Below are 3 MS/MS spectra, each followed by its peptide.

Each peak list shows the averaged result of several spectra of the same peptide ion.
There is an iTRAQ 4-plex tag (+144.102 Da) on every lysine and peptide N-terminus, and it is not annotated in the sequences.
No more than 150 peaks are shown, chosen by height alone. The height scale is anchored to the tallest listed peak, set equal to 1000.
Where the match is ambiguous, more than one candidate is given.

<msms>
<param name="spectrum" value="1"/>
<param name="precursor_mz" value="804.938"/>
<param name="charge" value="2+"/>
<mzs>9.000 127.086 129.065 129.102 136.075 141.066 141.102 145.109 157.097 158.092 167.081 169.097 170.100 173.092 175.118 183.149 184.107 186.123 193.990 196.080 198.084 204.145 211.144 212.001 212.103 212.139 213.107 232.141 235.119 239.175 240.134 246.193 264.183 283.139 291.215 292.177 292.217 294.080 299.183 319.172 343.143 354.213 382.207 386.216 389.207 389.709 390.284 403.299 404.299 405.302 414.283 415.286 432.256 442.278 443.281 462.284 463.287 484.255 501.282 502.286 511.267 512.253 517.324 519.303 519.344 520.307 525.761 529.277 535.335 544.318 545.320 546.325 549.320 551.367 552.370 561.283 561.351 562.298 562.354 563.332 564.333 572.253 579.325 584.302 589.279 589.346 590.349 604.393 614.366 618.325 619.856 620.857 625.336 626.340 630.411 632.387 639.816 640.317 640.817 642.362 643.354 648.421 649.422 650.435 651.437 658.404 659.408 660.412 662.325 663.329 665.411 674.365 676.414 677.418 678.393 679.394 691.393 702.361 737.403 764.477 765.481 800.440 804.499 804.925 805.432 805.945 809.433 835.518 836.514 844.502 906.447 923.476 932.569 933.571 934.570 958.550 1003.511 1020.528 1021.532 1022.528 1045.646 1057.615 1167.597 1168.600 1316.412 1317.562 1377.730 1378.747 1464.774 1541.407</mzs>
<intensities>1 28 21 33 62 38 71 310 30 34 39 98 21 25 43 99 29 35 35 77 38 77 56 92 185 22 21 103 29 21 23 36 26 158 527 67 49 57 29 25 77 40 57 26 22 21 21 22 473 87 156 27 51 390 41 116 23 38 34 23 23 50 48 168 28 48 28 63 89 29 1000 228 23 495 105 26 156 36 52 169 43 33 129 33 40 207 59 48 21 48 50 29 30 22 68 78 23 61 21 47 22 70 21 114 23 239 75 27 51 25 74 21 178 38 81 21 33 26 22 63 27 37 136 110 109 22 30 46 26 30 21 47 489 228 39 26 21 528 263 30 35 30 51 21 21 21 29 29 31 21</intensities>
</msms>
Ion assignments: 175.118 is y1, 319.172 is y3, 432.256 is y4, 579.325 is y5, 678.393 is y6, 809.433 is y7, 923.476 is y8, 1020.528 is y9, 1167.597 is y10, 584.302 is y10++, 1377.730 is y12, 232.141 is b1, 442.278 is b3, 589.346 is b4, 800.440 is b6, 158.092 is y1-NH3, 562.298 is y5-NH3, 906.447 is y8-NH3, 1003.511 is y9-NH3, 204.145 is a1, 414.283 is a3, 561.351 is a4, 343.143 is internal PNM, 589.279 is internal PNMVF, 702.361 is internal PNMVFI, 145.109 is whole tag, 415.286 is a3 isotope, 443.281 is b3 isotope, 562.354 is a4 isotope, 590.349 is b4 isotope, 679.394 is y6 isotope, 1021.532 is y9 isotope, 1022.528 is y9 2nd isotope, 1168.600 is y10 isotope, 1378.747 is y12 isotope
Interpretation: SPLFPNMVFIGSR
Estimated probability: 99%
Could also be: none close
PTMs: only the fixed ones | Chemical formula: C72[13C]3H117N18[15N]O18S | Source protein: Eukaryotic translation initiation factor 2-alpha kinase PK4 (PK4, C6KTB8) | Location: 840-852 | Taxon: Plasmodium falciparum

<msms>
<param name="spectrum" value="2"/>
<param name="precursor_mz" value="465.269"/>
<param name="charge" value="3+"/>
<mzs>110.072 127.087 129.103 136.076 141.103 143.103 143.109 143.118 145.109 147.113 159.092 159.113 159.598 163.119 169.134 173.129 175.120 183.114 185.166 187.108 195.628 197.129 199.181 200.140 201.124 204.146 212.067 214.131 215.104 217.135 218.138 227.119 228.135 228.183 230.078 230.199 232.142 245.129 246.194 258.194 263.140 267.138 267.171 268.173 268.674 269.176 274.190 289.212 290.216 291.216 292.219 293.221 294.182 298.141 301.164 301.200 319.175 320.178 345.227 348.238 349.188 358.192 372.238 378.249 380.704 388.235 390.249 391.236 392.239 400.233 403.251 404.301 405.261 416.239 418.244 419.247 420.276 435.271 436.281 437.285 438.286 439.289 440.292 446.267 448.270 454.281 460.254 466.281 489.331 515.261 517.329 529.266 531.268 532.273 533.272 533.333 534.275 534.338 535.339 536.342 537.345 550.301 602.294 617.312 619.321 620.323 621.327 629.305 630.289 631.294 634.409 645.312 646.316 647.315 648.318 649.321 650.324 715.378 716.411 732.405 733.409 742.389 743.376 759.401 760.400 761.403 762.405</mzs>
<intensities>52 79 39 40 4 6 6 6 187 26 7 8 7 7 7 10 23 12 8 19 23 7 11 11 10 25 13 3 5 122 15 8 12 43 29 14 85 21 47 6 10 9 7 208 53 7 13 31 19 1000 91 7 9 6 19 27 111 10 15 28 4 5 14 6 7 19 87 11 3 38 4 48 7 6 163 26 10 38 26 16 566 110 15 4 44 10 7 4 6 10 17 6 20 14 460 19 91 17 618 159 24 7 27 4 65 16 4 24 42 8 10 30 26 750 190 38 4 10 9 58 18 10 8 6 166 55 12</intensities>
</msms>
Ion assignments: 291.216 is y1, 438.286 is y2, 535.339 is y3, 268.173 is y3++, 634.409 is y4, 232.142 is b1, 319.175 is b2, 418.244 is b3, 533.272 is b4, 647.315 is b5, 760.400 is b6, 274.190 is y1-NH3, 420.276 is y2-H2O, 517.329 is y3-H2O, 301.164 is b2-H2O, 400.233 is b3-H2O, 515.261 is b4-H2O, 629.305 is b5-H2O, 630.289 is b5-NH3, 742.389 is b6-H2O, 743.376 is b6-NH3, 204.146 is a1, 390.249 is a3, 619.321 is a5, 732.405 is a6, 159.113 is internal SV-CO, 169.134 is internal VP-CO, 187.108 is internal SV, 197.129 is internal VP, 200.140 is internal NL-CO, 215.104 is internal VD, 217.135 is internal PF-CO, 228.135 is internal NL, 230.078 is internal DN, 245.129 is internal PF, 145.109 is whole tag, 218.138 is internal PF-CO isotope, 268.674 is y3++ isotope, 269.176 is y3++ 2nd isotope, 292.219 is y1 isotope, 293.221 is y1 2nd isotope, 320.178 is b2 isotope, 419.247 is b3 isotope, 439.289 is y2 isotope, 440.292 is y2 2nd isotope, 534.275 is b4 isotope, 536.342 is y3 isotope, 537.345 is y3 2nd isotope, 620.323 is a5 isotope, 621.327 is a5 2nd isotope, 631.294 is b5-NH3 isotope, 648.318 is b5 isotope, 649.321 is b5 2nd isotope, 650.324 is b5 3rd isotope, 733.409 is a6 isotope, 761.403 is b6 isotope, 762.405 is b6 2nd isotope
Interpretation: SSVDNLVPFK
Estimated probability: 99%
Could also be: none close
PTMs: only the fixed ones | Chemical formula: C58[13C]6H104N14[15N]2O18

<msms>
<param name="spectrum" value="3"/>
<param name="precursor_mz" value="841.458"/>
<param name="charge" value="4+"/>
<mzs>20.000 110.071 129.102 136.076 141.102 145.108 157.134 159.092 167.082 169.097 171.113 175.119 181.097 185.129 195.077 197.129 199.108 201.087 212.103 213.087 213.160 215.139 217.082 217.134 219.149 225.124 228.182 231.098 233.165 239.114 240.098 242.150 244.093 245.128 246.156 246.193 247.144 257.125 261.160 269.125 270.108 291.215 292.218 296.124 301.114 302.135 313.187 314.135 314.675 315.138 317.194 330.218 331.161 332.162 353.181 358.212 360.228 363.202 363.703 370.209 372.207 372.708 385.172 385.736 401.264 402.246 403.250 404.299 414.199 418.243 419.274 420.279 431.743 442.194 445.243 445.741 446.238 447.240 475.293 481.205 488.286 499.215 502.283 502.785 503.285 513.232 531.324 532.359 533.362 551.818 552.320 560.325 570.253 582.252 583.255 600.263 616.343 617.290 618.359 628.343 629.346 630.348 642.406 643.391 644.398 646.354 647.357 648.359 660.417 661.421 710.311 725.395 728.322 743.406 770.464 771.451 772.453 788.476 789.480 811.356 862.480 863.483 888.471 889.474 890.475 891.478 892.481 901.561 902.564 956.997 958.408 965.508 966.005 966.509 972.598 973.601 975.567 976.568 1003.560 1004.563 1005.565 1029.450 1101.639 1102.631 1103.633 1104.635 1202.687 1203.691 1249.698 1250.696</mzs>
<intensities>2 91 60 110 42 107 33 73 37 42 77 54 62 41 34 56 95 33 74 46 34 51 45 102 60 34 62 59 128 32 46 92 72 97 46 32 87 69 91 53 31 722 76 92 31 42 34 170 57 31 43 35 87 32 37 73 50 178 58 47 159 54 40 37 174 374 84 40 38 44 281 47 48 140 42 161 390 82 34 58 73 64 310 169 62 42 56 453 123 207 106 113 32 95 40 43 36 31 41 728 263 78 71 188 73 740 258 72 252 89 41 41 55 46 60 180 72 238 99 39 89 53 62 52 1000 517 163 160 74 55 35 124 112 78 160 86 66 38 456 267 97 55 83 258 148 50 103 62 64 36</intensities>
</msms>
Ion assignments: 291.215 is y1, 419.274 is y2, 532.359 is y3, 660.417 is y4, 788.476 is y5, 901.561 is y6, 972.598 is y7, 1101.639 is y8, 1202.687 is y9, 965.508 is y16++, 246.156 is b1, 317.194 is b2, 446.238 is b3, 646.354 is b5, 743.406 is b6, 890.475 is b7, 1003.560 is b8, 1102.631 is b9, 1249.698 is b10, 401.264 is y2-H2O, 402.246 is y2-NH3, 642.406 is y4-H2O, 643.391 is y4-NH3, 771.451 is y5-NH3, 956.997 is y16-NH3++, 628.343 is b5-H2O, 725.395 is b6-H2O, 418.243 is a3, 618.359 is a5, 862.480 is a7, 975.567 is a8, 141.102 is internal AP-CO, 157.134 is internal IA-CO, 169.097 is internal AP, 171.113 is internal PT-CO, 181.097 is internal PT-H2O, 185.129 is internal IA, 199.108 is internal PT, 201.087 is internal AE, 213.087 is internal TE-H2O, 213.160 is internal IV, 217.082 is internal TD, 217.134 is internal PF-CO, 219.149 is internal VF-CO, 231.098 is internal TE, 233.165 is internal FI-CO, 242.150 is internal LQ, 244.093 is internal DQ, 245.128 is internal PF, 247.144 is internal VF, 257.125 is internal QQ, 261.160 is internal FI, 296.124 is internal PTD-H2O, 301.114 is internal DQG, 302.135 is internal TEA, 313.187 is internal ALQ, 314.135 is internal PTD, 331.161 is internal TQT, 332.162 is internal SPF, 358.212 is internal PFI, 360.228 is internal FIV, 370.209 is internal LQQ, 385.172 is internal APTD, 442.194 is internal PTDQ, 445.243 is internal LSPF, 499.215 is internal PTDQG, 600.263 is internal PTDQGT, 145.108 is whole tag, 292.218 is y1 isotope, 315.138 is internal PTD isotope, 403.250 is y2-NH3 isotope, 420.279 is y2 isotope, 447.240 is b3 isotope, 533.362 is y3 isotope, 629.346 is b5-H2O isotope, 630.348 is b5-H2O 2nd isotope, 644.398 is y4-NH3 isotope, 647.357 is b5 isotope, 648.359 is b5 2nd isotope, 661.421 is y4 isotope, 772.453 is y5-NH3 isotope, 789.480 is y5 isotope, 863.483 is a7 isotope, 891.478 is b7 isotope, 892.481 is b7 2nd isotope, 902.564 is y6 isotope, 966.005 is y16++ isotope, 966.509 is y16++ 2nd isotope, 973.601 is y7 isotope, 976.568 is a8 isotope, 1004.563 is b8 isotope, 1005.565 is b8 2nd isotope, 1103.633 is b9 isotope, 1104.635 is b9 2nd isotope, 1203.691 is y9 isotope, 1250.696 is b10 isotope
Interpretation: TAELSPFIVFIAPTDQGTQTEALQQLQK
Estimated probability: 99%
Could also be: none close
PTMs: only the fixed ones | Chemical formula: C146[13C]6H244N36[15N]2O47

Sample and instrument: Source species: Plasmodium falciparum. Fragmentation used: HCD.